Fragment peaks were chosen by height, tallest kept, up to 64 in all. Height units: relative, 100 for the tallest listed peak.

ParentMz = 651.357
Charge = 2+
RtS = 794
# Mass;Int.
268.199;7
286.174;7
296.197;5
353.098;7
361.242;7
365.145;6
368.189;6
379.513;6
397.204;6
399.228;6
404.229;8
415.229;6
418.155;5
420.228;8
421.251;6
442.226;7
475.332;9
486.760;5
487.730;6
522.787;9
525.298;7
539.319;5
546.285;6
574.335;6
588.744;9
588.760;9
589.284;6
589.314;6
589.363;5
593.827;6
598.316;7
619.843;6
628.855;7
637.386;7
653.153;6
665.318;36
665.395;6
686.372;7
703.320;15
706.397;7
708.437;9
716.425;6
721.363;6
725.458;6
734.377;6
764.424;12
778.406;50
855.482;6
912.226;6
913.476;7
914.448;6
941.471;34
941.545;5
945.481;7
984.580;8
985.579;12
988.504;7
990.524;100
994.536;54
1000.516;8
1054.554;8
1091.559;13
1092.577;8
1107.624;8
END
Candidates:
1. [Carbamidomethyl]-HLLDELYITK (prob. 0.70)
2. H[Carbamidomethyl]LLDELYITK (prob. 0.20)
Same sequence; the site is what is uncertain.
Annotated peaks under the best match:
mz,ion
361.242,y3
421.251,b3
637.386,y5
665.318,b5
778.406,b6
913.476,a7
941.471,b7
994.536,y8
1054.554,b8
1107.624,y9

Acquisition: Organism: Mus musculus. Sample details: method: nanoLC-MS/MS, timsTOF Pro. Cleavage enzyme: trypsin.